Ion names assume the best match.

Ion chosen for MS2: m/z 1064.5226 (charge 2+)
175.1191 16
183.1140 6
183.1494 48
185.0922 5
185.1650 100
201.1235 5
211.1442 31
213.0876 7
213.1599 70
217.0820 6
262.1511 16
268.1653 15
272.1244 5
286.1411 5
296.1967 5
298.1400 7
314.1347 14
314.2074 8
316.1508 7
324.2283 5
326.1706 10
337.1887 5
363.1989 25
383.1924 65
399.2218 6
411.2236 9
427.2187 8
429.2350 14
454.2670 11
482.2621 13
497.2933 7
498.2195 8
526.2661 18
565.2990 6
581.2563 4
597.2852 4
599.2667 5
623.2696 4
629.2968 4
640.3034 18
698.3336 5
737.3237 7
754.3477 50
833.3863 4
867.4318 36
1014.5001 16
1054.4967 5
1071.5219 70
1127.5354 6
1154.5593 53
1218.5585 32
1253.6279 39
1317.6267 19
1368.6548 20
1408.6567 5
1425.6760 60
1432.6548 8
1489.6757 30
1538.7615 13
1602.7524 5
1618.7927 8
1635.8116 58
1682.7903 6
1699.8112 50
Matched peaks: 175.1191 is y1 | 262.1511 is y2 | 363.1989 is y3 | 526.2661 is y4 | 640.3034 is y5 | 754.3477 is y6 | 867.4318 is y7 | 1014.5001 is y8 | 1071.5219 is y9 | 1218.5585 is y10 | 1317.6267 is y11 | 1432.6548 is y12 | 1489.6757 is y13 | 1699.8112 is y15 | 213.1599 is b2 | 314.2074 is b3 | 429.2350 is b4 | 737.3237 is y6-NH3 | 1054.4967 is y9-NH3 | 1154.5593 is y10-CH4SO | 1253.6279 is y11-CH4SO | 1368.6548 is y12-CH4SO | 1425.6760 is y13-CH4SO | 1538.7615 is y14-CH4SO | 1635.8116 is y15-CH4SO | 1682.7903 is y15-NH3 | 296.1967 is b3-H2O | 411.2236 is b4-H2O | 185.1650 is a2 | 183.1140 is int(VT-H2O) | 183.1494 is int(PL-CO) | 185.0922 is int(DP-CO) | 201.1235 is int(VT) | 211.1442 is int(PL) | 213.0876 is int(DP) | 217.0820 is int(TD) | 268.1653 is int(PLG) | 272.1244 is int(GDV) | 286.1411 is int(LGD) | 298.1400 is int(VTD-H2O) | 314.1347 is int(TDP) | 316.1508 is int(VTD) | 326.1706 is int(DPL) | 383.1924 is int(DPLG) | 427.2187 is int(TDPL) | 482.2621 is int(PLGDV) | 629.2968 is int(PLGDVM(ox))
Possible sequences:
  LVTDPLGDVM(ox)GFINNYTSR (confidence 99%)
Chemical formula: C93H146N24O31S; Monoisotopic mass: 2127.0307 Da; Precursor error: -0.0 ppm; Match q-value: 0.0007; Measured neutral mass: 2127.031 Da

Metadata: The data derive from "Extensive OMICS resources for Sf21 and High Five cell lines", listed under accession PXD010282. Species listed for the study: Spodoptera frugiperda and Trichoplusia ni. Sample conditions: strain: Sf21; material: cells; extract: tryptic peptides, high pH reversed-phase prefractionated; method: MaxQuant Andromeda peak list, HCD FTMS. The peptides come from proteins digested with trypsin. Peaks come from MaxQuant's processed lists, in which most multiply charged fragments are given as 1+.